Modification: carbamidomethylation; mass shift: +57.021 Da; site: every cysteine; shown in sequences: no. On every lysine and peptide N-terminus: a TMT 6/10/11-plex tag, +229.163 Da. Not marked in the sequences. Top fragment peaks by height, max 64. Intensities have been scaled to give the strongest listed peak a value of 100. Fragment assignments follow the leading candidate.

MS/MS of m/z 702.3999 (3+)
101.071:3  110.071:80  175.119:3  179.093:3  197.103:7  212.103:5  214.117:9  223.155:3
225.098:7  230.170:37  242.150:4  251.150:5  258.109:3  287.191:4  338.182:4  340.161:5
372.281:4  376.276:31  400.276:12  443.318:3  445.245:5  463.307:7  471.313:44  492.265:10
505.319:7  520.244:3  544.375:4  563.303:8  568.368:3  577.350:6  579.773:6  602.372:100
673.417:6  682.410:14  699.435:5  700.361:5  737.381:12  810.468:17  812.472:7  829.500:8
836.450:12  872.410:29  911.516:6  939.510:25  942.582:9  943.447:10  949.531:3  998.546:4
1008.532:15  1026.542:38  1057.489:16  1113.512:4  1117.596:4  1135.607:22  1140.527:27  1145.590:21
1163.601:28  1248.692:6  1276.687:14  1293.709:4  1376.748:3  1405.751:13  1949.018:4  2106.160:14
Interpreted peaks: y1 (376.276), y2 (505.319), y3 (602.372), y5 (829.500), y6 (942.582), b1 (287.191), b2 (400.276), b3 (471.313), b4 (568.368), b5 (682.410), b6 (810.468), b7 (939.510), b8 (1026.542), b9 (1163.601), b10 (1276.687), y5-NH3 (812.472), b8-H2O (1008.532), b9-H2O (1145.590), a2 (372.281), a3 (443.318), a7 (911.516), a8 (998.546), a9 (1135.607), a10 (1248.692), int SH-CO (197.103), int PN (212.103), int HL-CO (223.155), int SH (225.098), int LQ (242.150), int HL (251.150), int QE (258.109), int SHL (338.182), int PNQ (340.161), imm Q (101.071), imm H (110.071), cleaved tag (230.170)
Best hit: GLAPNQESHLQVPEK
Assignment confidence: firm
Calculated mass: 2104.1682 Da
Precursor mass error: +4.6 ppm
Matched intensity: 72%
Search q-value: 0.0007
Protein match: Transforming acidic coiled-coil-containing protein 2 (TACC2, O95359)
Organism: Homo sapiens
Measured neutral mass: 2104.178 Da

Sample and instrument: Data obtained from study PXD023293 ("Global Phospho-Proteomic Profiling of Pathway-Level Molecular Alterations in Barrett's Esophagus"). Taxon: Homo sapiens. Sample conditions: material: esophageal biopsy; multiplexed: Barrett's esophagus, paired adjacent normal and non-Barrett's control biopsies. The protease used was trypsin. Acquisition instrument: Q Exactive HF-X. Processing: isotope clusters collapsed and converted to charge 1; other peaks left as measured.